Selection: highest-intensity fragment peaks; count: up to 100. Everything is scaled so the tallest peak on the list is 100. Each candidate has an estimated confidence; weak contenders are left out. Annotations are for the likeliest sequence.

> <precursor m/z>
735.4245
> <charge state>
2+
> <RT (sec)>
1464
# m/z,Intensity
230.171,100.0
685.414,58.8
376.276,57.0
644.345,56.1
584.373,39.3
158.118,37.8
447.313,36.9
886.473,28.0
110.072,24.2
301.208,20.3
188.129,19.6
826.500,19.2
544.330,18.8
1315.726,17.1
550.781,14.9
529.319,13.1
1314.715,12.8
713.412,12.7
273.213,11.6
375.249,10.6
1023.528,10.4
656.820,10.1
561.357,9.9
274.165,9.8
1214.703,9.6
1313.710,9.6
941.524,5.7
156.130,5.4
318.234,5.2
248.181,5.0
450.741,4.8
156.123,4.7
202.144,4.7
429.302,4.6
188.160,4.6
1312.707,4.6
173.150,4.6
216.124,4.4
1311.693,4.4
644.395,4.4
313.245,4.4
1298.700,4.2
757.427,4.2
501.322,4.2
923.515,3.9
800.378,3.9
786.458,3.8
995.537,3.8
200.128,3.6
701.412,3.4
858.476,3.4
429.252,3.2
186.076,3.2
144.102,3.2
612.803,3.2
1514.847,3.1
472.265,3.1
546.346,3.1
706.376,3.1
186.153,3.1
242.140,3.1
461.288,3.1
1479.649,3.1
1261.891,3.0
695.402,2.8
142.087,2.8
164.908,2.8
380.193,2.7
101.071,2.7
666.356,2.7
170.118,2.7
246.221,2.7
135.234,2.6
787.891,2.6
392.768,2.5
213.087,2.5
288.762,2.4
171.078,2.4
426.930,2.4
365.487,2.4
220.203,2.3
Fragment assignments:
y1: 376.276
y2: 447.313
y3: 584.373
y4: 713.412
y5: 826.500
y6: 941.524
b1: 301.208
b2: 529.319
b3: 644.345
b4: 757.427
b5: 886.473
b6: 1023.528
y2-H2O: 429.302
y4-H2O: 695.402
y6-H2O: 923.515
a1: 273.213
a2: 501.322
a5: 858.476
a6: 995.537
int(IEH): 380.193
immonium H: 110.072
intact tag: 230.171
Top hit: [TMT6plex]-AK[Succinyl]DIEHAK[TMT6plex]
Estimated confidence: high
Alternative assignments: none found
Modified residues: a TMT 6/10/11-plex tag on the N-terminus, succinylation on K2 and a TMT 6/10/11-plex tag on K8 | Calculated mass: 1468.8291 Da | Intensity explained: 54% | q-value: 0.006

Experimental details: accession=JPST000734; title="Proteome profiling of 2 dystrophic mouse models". Taxonomy: Mus musculus. Conditions of this sample: strain: C57BL/6 background; material: tibialis anterior muscle; health: mixed: healthy and Duchenne muscular dystrophy models; time: 16 weeks of age; multiplexed genotypes: wild type, mdx, mdx52 (3 mice each); fraction: IEF fraction 61. The proteins were cleaved with trypsin. Peptides were fragmented with HCD and the spectra were recorded on Q Exactive.